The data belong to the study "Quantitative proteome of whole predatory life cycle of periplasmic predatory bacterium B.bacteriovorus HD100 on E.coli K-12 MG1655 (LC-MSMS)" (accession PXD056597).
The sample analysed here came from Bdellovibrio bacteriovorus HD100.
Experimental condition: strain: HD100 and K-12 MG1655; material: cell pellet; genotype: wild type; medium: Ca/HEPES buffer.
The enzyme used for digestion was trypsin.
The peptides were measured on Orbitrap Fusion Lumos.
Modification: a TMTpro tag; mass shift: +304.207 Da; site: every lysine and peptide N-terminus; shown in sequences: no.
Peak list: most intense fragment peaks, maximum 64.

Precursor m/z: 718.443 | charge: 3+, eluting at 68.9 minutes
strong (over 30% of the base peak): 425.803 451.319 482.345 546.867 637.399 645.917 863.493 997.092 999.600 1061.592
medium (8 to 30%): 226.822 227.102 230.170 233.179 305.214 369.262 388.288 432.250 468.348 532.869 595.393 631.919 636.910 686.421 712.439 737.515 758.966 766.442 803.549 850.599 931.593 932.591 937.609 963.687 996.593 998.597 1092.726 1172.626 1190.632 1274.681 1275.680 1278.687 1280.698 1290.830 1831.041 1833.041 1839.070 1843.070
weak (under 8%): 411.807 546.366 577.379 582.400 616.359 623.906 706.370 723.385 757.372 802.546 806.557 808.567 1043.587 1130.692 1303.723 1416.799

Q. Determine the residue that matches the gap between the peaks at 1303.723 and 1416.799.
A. That is a gap of 113.076, so it matches leucine or isoleucine (L/I) (residue mass 113.084).

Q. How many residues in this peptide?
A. Peptide length = 10 residues.

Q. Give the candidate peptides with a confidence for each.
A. KLIEPTPEWK
Conf.: almost certain

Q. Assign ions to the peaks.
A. internal EP at 227.102, whole tag at 305.214, b1++ at 369.262, b2++ at 425.803, y4++ at 432.250, y1+ at 451.319, b3++ at 482.345, b4++ at 546.867, b5++ at 595.393, b6-H2O++ at 636.910, y2+ at 637.399, b6++ at 645.917, parent-H2O+++ at 712.439, b1+ at 737.515, b8++ at 758.966, y3+ at 766.442, b2+ at 850.599, y4+ at 863.493, b3+ at 963.687, y6-H2O+ at 1043.587, y6+ at 1061.592, b4+ at 1092.726, y7-H2O+ at 1172.626, y7+ at 1190.632, b6+ at 1290.830, y8+ at 1303.723, y9+ at 1416.799

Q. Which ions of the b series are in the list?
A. b1, b2, b3, b4, b5, b6 and b8.

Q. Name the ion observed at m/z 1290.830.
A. m/z: 1290.830 | Ion: b6+ | Description: the first 6 residues (KLIEPT), charge 1+